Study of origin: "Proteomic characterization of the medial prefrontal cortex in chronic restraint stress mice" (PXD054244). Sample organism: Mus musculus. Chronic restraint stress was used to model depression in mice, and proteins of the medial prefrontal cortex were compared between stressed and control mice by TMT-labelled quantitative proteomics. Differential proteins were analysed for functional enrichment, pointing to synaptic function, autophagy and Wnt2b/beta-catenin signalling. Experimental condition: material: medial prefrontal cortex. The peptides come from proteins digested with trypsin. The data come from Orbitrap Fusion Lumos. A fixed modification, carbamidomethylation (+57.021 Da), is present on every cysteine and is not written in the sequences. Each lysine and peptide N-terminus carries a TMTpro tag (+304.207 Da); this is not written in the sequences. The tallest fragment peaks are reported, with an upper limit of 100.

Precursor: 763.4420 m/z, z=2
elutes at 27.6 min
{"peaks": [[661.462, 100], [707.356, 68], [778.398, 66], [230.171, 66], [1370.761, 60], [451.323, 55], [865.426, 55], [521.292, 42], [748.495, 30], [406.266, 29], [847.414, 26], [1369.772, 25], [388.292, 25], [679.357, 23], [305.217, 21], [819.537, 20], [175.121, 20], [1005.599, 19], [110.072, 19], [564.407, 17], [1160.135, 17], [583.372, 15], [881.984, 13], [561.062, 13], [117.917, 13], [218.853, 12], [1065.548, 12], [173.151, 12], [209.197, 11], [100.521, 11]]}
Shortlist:
- TDGEASPLK, almost certain, 99%
Elemental formula: C54[13C]14H114N12[15N]4O22 | Calculated monoisotopic mass: 1524.8645 Da | Intensity explained: 60% | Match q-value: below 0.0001 | Protein's organism: Mus musculus | Measured neutral mass: 1524.869 Da
Interpreted peaks:
305.217 → tag ion
406.266 → b1
451.323 → y1
521.292 → b2
564.407 → y2
661.462 → y3
707.356 → b4
748.495 → y4
778.398 → b5
819.537 → y5
847.414 → b6-H2O
865.426 → b6
1005.599 → y7